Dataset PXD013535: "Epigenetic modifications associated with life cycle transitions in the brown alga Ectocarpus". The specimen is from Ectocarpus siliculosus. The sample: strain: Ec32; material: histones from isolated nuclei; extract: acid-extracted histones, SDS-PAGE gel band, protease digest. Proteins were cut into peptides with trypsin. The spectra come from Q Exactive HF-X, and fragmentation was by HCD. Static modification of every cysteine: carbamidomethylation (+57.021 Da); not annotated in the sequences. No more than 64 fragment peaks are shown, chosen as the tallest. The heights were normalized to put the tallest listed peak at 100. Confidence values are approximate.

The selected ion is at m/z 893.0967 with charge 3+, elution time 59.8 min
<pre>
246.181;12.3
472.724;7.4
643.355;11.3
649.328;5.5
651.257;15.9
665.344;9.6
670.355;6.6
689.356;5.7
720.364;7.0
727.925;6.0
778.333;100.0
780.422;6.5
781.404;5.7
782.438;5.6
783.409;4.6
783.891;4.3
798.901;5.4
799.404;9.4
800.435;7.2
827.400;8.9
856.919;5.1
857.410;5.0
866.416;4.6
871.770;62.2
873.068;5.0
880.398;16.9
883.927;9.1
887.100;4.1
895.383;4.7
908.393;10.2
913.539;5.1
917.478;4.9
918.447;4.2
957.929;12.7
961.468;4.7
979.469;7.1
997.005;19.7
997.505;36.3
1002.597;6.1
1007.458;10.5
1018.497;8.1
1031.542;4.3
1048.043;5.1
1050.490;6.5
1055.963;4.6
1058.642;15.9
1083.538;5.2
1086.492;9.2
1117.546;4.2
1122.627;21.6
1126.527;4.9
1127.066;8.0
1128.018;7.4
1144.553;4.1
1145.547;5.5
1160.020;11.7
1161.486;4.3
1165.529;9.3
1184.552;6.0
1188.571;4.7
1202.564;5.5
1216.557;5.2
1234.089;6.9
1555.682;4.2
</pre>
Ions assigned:
- 246.181: y2
- 1122.627: y10
- 1555.682: b13
- 778.333: b13 2+
- 908.393: b15 2+
- 957.929: b16 2+
- 1007.458: b17 2+
- 1086.492: b19 2+
- 1160.020: b20 2+
- 1216.557: b21 2+
- 871.770: parent-CH4SO 3+
- 887.100: parent-H2O 3+
Sequences that fit:
1. GYFEDRRPSSNMDPYVVTGM[Oxidation]IVK | 0.90
Modifications: oxidation on M20 | Formula: C117H181N31O37S2 | Calculated monoisotopic mass: 2676.2676 Da | Error: +0.2 ppm | Intensity explained: 40% | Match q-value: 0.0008 | Order not shown by the fragments: G1-D13, P14-Y15, T18-G19, V22-K23